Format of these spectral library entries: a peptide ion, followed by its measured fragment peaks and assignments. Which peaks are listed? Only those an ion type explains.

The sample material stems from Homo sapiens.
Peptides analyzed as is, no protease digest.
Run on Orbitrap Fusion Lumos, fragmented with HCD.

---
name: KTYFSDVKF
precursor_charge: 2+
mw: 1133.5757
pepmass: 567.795
data:
- mz: 120.0809
  intensity: 55
  ion: "imm. F"
- mz: 136.0758
  intensity: 40
  ion: "imm. Y"
- mz: 166.0864
  intensity: 46
  ion: "y1"
- mz: 230.1507
  intensity: 18
  ion: "b2"
- mz: 277.1548
  intensity: 13
  ion: "y2-NH3"
- mz: 294.1815
  intensity: 67
  ion: "y2"
- mz: 393.2498
  intensity: 44
  ion: "y3"
- mz: 449.2044
  intensity: 12
  ion: "internal-FSDV"
- mz: 513.1992
  intensity: 17
  ion: "internal-YFSD"
- mz: 559.2851
  intensity: 18
  ion: "p-NH3²⁺"
- mz: 595.3091
  intensity: 16
  ion: "y5"
- mz: 724.3304
  intensity: 21
  ion: "b6-H2O"
- mz: 725.3166
  intensity: 16
  ion: "b6-NH3"
- mz: 742.3436
  intensity: 91
  ion: "b6"
- mz: 813.4163
  intensity: 32
  ion: "a7"
- mz: 823.3974
  intensity: 34
  ion: "b7-H2O"
- mz: 824.3906
  intensity: 18
  ion: "b7-NH3"
- mz: 841.4105
  intensity: 100
  ion: "b7"
- mz: 905.4386
  intensity: 51
  ion: "y7"
- mz: 969.5044
  intensity: 15
  ion: "b8"
- mz: 1006.4861
  intensity: 54
  ion: "y8"
Confidence: near certain

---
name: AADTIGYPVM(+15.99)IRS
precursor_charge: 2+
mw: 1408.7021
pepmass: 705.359
data:
- mz: 115.0868
  intensity: 4
  ion: "a2"
- mz: 136.0758
  intensity: 5
  ion: "imm. Y"
- mz: 143.0816
  intensity: 9
  ion: "b2"
- mz: 187.1444
  intensity: 7
  ion: "internal-TI-CO"
- mz: 189.0867
  intensity: 3
  ion: "internal-DT-CO"
- mz: 199.0710
  intensity: 3
  ion: "internal-DT-H2O"
- mz: 215.1392
  intensity: 7
  ion: "internal-TI"
- mz: 217.0817
  intensity: 8
  ion: "internal-DT"
- mz: 258.1085
  intensity: 9
  ion: "b3"
- mz: 262.1506
  intensity: 3
  ion: "y2"
- mz: 270.1088
  intensity: 7
  ion: "internal-ADT-H2O"
- mz: 288.1193
  intensity: 5
  ion: "internal-ADT"
- mz: 318.1449
  intensity: 20
  ion: "internal-GYP"
- mz: 341.1457
  intensity: 23
  ion: "b4-H2O"
- mz: 359.1560
  intensity: 24
  ion: "b4"
- mz: 375.2350
  intensity: 3
  ion: "y3"
- mz: 431.2287
  intensity: 16
  ion: "internal-IGYP"
- mz: 454.2302
  intensity: 8
  ion: "b5-H2O"
- mz: 511.2468
  intensity: 4
  ion: "b6-H2O"
- mz: 529.2620
  intensity: 3
  ion: "b6"
- mz: 654.3936
  intensity: 32
  ion: "y6-CH4SO"
- mz: 674.3145
  intensity: 4
  ion: "b7-H2O"
- mz: 718.3922
  intensity: 64
  ion: "y6"
- mz: 817.4575
  intensity: 8
  ion: "y7-CH4SO"
- mz: 874.4784
  intensity: 59
  ion: "y8-CH4SO"
- mz: 881.4567
  intensity: 16
  ion: "y7"
- mz: 938.4771
  intensity: 100
  ion: "y8"
- mz: 987.5618
  intensity: 10
  ion: "y9-CH4SO"
- mz: 1051.5607
  intensity: 16
  ion: "y9"
- mz: 1203.6396
  intensity: 3
  ion: "y11-CH4SO"
- mz: 1267.6353
  intensity: 3
  ion: "y11"
Confidence: near certain

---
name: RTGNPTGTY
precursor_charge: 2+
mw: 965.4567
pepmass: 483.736
data:
- mz: 131.0817
  intensity: 11
  ion: "internal-TG-CO"
- mz: 136.0758
  intensity: 38
  ion: "imm. Y"
- mz: 159.0766
  intensity: 12
  ion: "internal-TG"
- mz: 182.0814
  intensity: 72
  ion: "y1"
- mz: 265.1181
  intensity: 9
  ion: "y2-H2O"
- mz: 283.1284
  intensity: 23
  ion: "y2"
- mz: 305.1591
  intensity: 26
  ion: "b6-H2O²⁺"
- mz: 314.1648
  intensity: 9
  ion: "b6²⁺"
- mz: 322.1397
  intensity: 37
  ion: "y3-H2O"
- mz: 333.6699
  intensity: 21
  ion: "b7-H2O²⁺"
- mz: 393.1992
  intensity: 10
  ion: "b8²⁺"
- mz: 401.2258
  intensity: 8
  ion: "a4"
- mz: 429.2206
  intensity: 100
  ion: "b4"
- mz: 474.7309
  intensity: 36
  ion: "p-H2O²⁺"
- mz: 520.2414
  intensity: 8
  ion: "y5-H2O"
- mz: 538.2497
  intensity: 10
  ion: "y5"
- mz: 599.3273
  intensity: 15
  ion: "a6"
- mz: 609.3098
  intensity: 9
  ion: "b6-H2O"
- mz: 627.3211
  intensity: 58
  ion: "b6"
- mz: 656.3470
  intensity: 10
  ion: "a7"
- mz: 684.3431
  intensity: 85
  ion: "b7"
- mz: 757.3950
  intensity: 32
  ion: "a8"
- mz: 767.3790
  intensity: 20
  ion: "b8-H2O"
- mz: 785.3904
  intensity: 66
  ion: "b8"
Confidence: near certain

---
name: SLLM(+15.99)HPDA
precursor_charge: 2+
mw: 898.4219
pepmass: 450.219
data:
- mz: 110.0714
  intensity: 7
  ion: "imm. H"
- mz: 173.1285
  intensity: 100
  ion: "a2"
- mz: 185.0918
  intensity: 3
  ion: "internal-PD-CO"
- mz: 201.1235
  intensity: 20
  ion: "b2"
- mz: 213.0869
  intensity: 3
  ion: "internal-PD"
- mz: 235.1192
  intensity: 3
  ion: "internal-HP"
- mz: 261.1267
  intensity: 2
  ion: "internal-LM(+15.99)"
- mz: 285.1017
  intensity: 9
  ion: "internal-M(+15.99)H"
- mz: 302.1345
  intensity: 15
  ion: "y3"
- mz: 314.2071
  intensity: 3
  ion: "b3"
- mz: 318.1625
  intensity: 2
  ion: "y6-CH4SO²⁺"
- mz: 350.1634
  intensity: 3
  ion: "y6²⁺"
- mz: 398.1857
  intensity: 19
  ion: "internal-LM(+15.99)H"
- mz: 406.7018
  intensity: 2
  ion: "y7²⁺"
- mz: 421.1830
  intensity: 11
  ion: "y4-H2O"
- mz: 439.1936
  intensity: 16
  ion: "y4"
- mz: 522.2307
  intensity: 3
  ion: "y5-CH4SO"
- mz: 586.2292
  intensity: 16
  ion: "y5"
- mz: 635.3154
  intensity: 18
  ion: "y6-CH4SO"
- mz: 681.3008
  intensity: 2
  ion: "y6-H2O"
- mz: 699.3135
  intensity: 37
  ion: "y6"
- mz: 812.3995
  intensity: 2
  ion: "y7"
Confidence: near certain

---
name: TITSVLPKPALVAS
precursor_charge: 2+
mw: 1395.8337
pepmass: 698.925
data:
- mz: 177.0870
  intensity: 24
  ion: "y2"
- mz: 187.1441
  intensity: 100
  ion: "a2"
- mz: 215.1388
  intensity: 54
  ion: "b2"
- mz: 270.1445
  intensity: 17
  ion: "internal-TSV-H2O"
- mz: 288.1548
  intensity: 12
  ion: "internal-TSV"
- mz: 381.2487
  intensity: 13
  ion: "internal-PALV"
- mz: 385.2078
  intensity: 23
  ion: "b4-H2O"
- mz: 484.2781
  intensity: 32
  ion: "b5-H2O"
- mz: 502.2872
  intensity: 12
  ion: "b5"
- mz: 507.3289
  intensity: 51
  ion: "internal-PKPAL"
- mz: 557.3289
  intensity: 13
  ion: "y6"
- mz: 597.3629
  intensity: 20
  ion: "b6-H2O"
- mz: 606.3992
  intensity: 64
  ion: "internal-PKPALV"
- mz: 615.3716
  intensity: 15
  ion: "b6"
- mz: 782.4761
  intensity: 59
  ion: "y8"
- mz: 895.5609
  intensity: 40
  ion: "y9"
- mz: 1081.6578
  intensity: 15
  ion: "y11"
- mz: 1121.6879
  intensity: 36
  ion: "b11"
- mz: 1182.7085
  intensity: 40
  ion: "y12"
- mz: 1220.7577
  intensity: 13
  ion: "b12"
Confidence: near certain